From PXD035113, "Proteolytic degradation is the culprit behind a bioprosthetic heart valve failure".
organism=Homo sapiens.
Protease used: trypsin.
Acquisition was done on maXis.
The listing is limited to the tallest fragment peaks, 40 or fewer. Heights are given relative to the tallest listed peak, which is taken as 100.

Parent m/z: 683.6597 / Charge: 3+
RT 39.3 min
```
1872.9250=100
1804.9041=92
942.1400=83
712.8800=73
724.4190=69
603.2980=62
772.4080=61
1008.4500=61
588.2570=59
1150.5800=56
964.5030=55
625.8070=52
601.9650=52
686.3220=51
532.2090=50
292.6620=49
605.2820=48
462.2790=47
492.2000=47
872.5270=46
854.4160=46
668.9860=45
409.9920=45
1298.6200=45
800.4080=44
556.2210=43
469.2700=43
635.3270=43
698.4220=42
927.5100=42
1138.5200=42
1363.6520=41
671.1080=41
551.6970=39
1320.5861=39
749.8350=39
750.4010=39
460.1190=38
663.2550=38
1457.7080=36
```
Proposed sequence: [+57.0215]-MGPTELLIEMEDWKGDK
Probability: 0.25
Other possibilities: MGPTE[+57.0215]LLIEMEDWKGDK 0.05
These differ only in where the modification sits.
Measured neutral mass: 2047.957 Da
What each peak is (best match): 1008.4500 = y8; 1363.6520 = y11; 601.9650 = y15 3+; 686.3220 = b6